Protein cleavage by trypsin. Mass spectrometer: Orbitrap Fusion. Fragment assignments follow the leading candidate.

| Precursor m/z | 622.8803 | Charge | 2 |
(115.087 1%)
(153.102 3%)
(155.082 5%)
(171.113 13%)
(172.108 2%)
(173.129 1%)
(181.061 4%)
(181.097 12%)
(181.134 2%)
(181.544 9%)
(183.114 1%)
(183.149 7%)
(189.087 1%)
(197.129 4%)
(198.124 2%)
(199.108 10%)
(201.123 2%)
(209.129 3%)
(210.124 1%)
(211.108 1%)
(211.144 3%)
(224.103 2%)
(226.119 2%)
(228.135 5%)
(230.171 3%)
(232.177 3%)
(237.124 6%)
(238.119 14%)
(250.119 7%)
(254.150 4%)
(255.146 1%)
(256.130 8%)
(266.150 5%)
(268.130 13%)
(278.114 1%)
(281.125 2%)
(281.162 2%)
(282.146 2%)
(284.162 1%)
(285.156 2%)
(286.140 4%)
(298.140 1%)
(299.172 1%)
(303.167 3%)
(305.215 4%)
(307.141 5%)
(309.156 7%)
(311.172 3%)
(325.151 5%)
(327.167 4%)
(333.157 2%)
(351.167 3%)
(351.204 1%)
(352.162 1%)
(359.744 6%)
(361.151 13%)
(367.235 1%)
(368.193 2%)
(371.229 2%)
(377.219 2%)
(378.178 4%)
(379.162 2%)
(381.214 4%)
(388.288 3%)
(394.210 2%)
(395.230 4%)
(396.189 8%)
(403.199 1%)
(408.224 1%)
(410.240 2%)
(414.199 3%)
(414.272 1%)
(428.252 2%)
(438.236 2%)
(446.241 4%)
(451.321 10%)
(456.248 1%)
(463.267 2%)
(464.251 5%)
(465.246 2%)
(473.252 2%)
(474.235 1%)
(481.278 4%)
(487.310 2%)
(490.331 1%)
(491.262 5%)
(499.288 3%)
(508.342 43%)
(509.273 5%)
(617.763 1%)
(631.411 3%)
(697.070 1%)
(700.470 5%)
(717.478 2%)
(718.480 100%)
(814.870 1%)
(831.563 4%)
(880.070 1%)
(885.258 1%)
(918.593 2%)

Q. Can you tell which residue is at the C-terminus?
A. Lysine, i.e. K.

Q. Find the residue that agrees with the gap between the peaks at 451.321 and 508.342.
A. The observed gap, 57.021, agrees with the residue mass of glycine (G), 57.021.

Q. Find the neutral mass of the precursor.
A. First m/z − 1.00728, then × 2: 1243.746 Da.

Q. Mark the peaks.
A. 451.321 y1, 508.342 y2, 718.480 y4, 831.563 y5, 918.593 y6, 226.119 b3, 327.167 b4, 414.199 b5, 490.331 y2-H2O, 700.470 y4-H2O, 309.156 b4-H2O, 396.189 b5-H2O, 509.273 b6-H2O, 198.124 a3, 299.172 a4, 238.119 internal-GPT-H2O, 256.130 internal-GPT, 268.130 internal-PTS-H2O, 286.140 internal-PTS, 305.215 whole tag

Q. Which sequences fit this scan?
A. AGPTSLPLGK(tmtpro)
How sure: 99%

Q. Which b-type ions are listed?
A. b3, b4 and b5.

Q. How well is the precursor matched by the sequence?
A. The error is 0.0 ppm, given a calculated m/z of 622.8803.

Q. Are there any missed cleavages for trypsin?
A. Missed cleavages: none.